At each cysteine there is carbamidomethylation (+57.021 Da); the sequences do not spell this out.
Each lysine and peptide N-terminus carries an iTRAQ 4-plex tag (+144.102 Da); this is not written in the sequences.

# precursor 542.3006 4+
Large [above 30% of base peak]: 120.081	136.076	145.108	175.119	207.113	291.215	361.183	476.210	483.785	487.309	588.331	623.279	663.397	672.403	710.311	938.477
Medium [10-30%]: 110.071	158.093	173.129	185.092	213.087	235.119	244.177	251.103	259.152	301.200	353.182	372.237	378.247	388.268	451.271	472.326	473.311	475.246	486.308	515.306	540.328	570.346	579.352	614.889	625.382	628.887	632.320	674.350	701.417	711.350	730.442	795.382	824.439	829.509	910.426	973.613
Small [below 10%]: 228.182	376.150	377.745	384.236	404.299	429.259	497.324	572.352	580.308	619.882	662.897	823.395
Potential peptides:
1. VACLIKPSVSISFN[Deamidated]GER (0.99)
PTMs: deamidation on N14; Error: -1.2 ppm; Bonds covered: 13 of 16
Annotated peaks:
120.081 → immonium F
145.108 → tag ion
158.093 → y1-NH3
175.119 → y1
185.092 → internal PS
244.177 → b1
361.183 → y3
475.246 → b3
476.210 → y4
487.309 → b6²⁺
570.346 → b8-H2O²⁺
579.352 → b8²⁺
588.331 → b4
619.882 → b9-H2O²⁺
623.279 → y5
628.887 → b9²⁺
663.397 → b10-H2O²⁺
672.403 → b10²⁺
701.417 → b5
710.311 → y6
823.395 → y7
910.426 → y8
973.613 → b6

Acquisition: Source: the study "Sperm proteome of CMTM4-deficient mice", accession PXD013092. Taxon: Mus musculus. Conditions of this sample: material: sperm; itraq mix: Cmtm4 knockout and wild type. Digestion protease: trypsin. Source instrument: Q Exactive.